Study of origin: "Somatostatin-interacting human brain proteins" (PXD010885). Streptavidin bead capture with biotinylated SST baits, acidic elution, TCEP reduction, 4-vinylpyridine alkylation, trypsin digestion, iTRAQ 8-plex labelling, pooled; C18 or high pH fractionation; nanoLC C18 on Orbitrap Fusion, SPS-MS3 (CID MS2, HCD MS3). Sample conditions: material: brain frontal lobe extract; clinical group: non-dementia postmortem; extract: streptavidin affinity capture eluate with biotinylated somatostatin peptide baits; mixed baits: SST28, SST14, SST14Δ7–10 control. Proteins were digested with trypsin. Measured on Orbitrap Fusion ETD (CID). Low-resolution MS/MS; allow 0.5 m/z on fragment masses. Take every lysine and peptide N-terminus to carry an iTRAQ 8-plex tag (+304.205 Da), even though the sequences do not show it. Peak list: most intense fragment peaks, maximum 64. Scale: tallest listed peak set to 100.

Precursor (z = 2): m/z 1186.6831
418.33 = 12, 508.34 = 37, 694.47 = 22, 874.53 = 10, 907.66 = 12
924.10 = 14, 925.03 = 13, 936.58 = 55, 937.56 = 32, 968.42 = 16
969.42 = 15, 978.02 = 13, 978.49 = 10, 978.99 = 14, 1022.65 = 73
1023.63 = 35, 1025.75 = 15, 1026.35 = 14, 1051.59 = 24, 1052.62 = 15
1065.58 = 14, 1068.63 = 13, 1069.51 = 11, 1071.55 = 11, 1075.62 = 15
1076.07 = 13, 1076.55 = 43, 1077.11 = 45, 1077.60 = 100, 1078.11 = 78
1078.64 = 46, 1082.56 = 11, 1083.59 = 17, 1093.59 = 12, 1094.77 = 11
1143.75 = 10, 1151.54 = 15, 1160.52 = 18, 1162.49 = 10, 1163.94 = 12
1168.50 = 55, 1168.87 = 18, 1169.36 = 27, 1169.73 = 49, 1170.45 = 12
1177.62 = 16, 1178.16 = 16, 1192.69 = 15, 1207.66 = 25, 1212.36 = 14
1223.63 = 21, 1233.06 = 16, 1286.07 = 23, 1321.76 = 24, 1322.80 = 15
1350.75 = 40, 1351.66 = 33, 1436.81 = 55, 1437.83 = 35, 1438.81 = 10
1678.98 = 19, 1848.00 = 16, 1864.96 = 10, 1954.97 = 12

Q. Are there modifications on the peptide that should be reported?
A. No, none to report.

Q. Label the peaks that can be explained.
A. 418.33 b1; 508.34 y2; 694.47 y4; 907.66 b3; 936.58 y6; 937.56 y6 isotope; 978.02 y13++; 1022.65 b4; 1023.63 b4 isotope; 1051.59 y7; 1052.62 y7 isotope; 1075.62 b5-H2O; 1093.59 b5; 1177.62 parent-H2O++; 1192.69 b6; 1321.76 b7; 1322.80 b7 isotope; 1350.75 y10; 1351.66 y10 isotope; 1436.81 b8; 1437.83 b8 isotope; 1678.98 b10; 1848.00 b12-NH3; 1864.96 b12; 1954.97 y13

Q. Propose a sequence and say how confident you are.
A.
1) LGKDAVEDLESVGK, probability 99%

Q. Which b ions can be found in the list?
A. b1, b3, b4, b5, b6, b7, b8, b10 and b12.

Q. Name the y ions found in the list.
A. y2, y4, y6, y7, y10 and y13.

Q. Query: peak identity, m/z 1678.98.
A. It is b10 at m/z 1678.98: the first 10 residues (LGKDAVEDLE), charge 1+.